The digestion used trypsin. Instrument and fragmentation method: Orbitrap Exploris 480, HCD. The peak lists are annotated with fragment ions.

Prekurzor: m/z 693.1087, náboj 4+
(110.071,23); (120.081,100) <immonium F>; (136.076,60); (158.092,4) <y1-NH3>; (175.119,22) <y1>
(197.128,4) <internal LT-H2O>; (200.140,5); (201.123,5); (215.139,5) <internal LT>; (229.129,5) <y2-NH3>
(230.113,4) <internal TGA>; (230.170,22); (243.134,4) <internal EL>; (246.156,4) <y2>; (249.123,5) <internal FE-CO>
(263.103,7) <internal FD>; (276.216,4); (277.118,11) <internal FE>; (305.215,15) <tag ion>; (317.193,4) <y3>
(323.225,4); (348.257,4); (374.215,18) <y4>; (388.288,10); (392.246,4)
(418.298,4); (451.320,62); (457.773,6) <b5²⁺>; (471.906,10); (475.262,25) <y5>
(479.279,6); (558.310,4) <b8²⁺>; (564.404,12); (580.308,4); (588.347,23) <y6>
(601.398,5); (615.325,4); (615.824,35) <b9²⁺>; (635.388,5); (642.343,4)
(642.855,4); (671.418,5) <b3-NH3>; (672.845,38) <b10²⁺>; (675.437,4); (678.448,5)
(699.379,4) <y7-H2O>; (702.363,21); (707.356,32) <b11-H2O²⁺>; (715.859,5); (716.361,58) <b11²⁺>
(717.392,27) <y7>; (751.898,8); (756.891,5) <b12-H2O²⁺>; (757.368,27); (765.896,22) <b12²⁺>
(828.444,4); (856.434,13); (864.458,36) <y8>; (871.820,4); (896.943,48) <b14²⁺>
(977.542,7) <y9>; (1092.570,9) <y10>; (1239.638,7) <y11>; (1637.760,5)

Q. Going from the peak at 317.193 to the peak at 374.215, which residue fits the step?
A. Measured gap 57.022 versus residue mass 57.021: a match to glycine (G).

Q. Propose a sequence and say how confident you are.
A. (+304.21)-NRIPESGGDNSVFDIFELTGAAR (prob. 99%)

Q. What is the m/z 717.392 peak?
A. The peak at m/z 717.392 is the ion y7, which here means the last 7 residues (ELTGAAR), charge 1+.

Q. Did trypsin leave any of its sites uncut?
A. Yes, 1: after R2.

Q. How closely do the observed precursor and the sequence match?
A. The expected m/z is 693.1086, making the error +0.1 ppm.

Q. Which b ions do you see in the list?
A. b5, b8, b9, b10, b11, b12 and b14.